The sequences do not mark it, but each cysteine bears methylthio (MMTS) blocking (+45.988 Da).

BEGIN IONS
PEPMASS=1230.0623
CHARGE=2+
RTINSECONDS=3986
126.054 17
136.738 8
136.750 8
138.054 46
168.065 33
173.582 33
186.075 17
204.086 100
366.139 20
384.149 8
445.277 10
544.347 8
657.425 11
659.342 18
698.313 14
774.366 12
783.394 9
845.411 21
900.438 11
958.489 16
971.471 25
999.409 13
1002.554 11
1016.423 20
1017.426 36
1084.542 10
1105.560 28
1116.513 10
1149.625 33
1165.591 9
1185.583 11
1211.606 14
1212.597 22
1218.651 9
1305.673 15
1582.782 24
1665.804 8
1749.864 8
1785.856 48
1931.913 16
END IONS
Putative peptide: N[Glycan:HexNAc2Hex2Fuc1]YSIFLADINQER
Posterior probability: 90%
Alternatives: n/a
Modified residues: an N-glycan of composition HexNAc2Hex2Fuc1 on N1
Formula: C104H163N21O47
Calculated monoisotopic mass: 2458.1010 Da
Precursor mass error: +3.7 ppm
Intensity explained: 55%
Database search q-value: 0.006
Protein's organism: Mus musculus
Stretches of unproven order: N1-Y2, I9-R13
Fragment ions:
659.342  y5
774.366  y6
845.411  y7
958.489  y8
1105.560  y9
1218.651  y10
1305.673  y11
138.054  ox HexNAc fragment
168.065  ox HexNAc-2H2O
186.075  ox HexNAc-H2O
204.086  ox HexNAc
366.139  ox HexHexNAc
1582.782  Y0
1785.856  Y1
1931.913  Y1+Fuc
445.277  IFLA internal

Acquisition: The sample was sourced from Mus musculus. Conditions of this sample: material: lacrimal gland; strain: NOR/LtJ (NOD-derived); health: Sjögren's disease model (dry eye); time: 38 weeks of age; extract: urea lysate, S-Trap tryptic digest. Digestion enzyme: trypsin. Fragment spectra were generated by HCD and measured on Orbitrap Fusion ETD.